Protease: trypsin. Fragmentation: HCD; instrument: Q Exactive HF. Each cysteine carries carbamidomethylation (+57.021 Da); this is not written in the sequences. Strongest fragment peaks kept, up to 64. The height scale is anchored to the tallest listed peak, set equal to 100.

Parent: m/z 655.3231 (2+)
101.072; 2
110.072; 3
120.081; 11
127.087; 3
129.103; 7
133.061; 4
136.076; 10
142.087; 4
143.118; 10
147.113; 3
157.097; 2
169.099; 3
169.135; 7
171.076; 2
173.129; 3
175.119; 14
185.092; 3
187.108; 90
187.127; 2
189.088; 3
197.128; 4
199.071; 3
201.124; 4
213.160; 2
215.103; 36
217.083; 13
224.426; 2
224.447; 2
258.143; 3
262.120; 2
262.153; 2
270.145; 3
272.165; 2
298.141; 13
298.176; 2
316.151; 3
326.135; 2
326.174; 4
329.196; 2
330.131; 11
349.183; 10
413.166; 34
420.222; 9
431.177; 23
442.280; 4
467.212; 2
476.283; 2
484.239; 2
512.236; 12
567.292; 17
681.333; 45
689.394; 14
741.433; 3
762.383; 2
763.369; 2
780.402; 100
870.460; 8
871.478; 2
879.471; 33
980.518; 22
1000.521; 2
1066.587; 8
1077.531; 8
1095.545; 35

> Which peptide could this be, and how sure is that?
DVDTVVNFASSR
Match probability: 99%

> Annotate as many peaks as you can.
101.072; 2 ?
110.072; 3 ?
120.081; 11 Imm-F
127.087; 3 ?
129.103; 7 ?
133.061; 4 ?
136.076; 10 ?
142.087; 4 ?
143.118; 10 ?
147.113; 3 ?
157.097; 2 ?
169.099; 3 ?
169.135; 7 ?
171.076; 2 ?
173.129; 3 int(TV-CO)
175.119; 14 y1
185.092; 3 ?
187.108; 90 a2
187.127; 2 ?
189.088; 3 int(DT-CO)
197.128; 4 ?
199.071; 3 int(DT-H2O)
201.124; 4 int(TV)
213.160; 2 ?
215.103; 36 b2
217.083; 13 int(DT)
224.426; 2 ?
224.447; 2 ?
258.143; 3 ?
262.120; 2 int(NF)
262.153; 2 y2
270.145; 3 ?
272.165; 2 ?
298.141; 13 int(VDT-H2O)
298.176; 2 ?
316.151; 3 int(VDT)
326.135; 2 ?
326.174; 4 ?
329.196; 2 ?
330.131; 11 b3
349.183; 10 y3
413.166; 34 b4-H2O
420.222; 9 y4
431.177; 23 b4
442.280; 4 ?
467.212; 2 ?
476.283; 2 ?
484.239; 2 ?
512.236; 12 b5-H2O
567.292; 17 y5
681.333; 45 y6
689.394; 14 ?
741.433; 3 ?
762.383; 2 y7-H2O
763.369; 2 y7-NH3
780.402; 100 y7
870.460; 8 ?
871.478; 2 ?
879.471; 33 y8
980.518; 22 y9
1000.521; 2 ?
1066.587; 8 ?
1077.531; 8 y10-H2O
1095.545; 35 y10

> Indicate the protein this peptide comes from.
ATP citrate synthase (BJF96_g365, A0A2J8D2Y1), residues 107 to 118.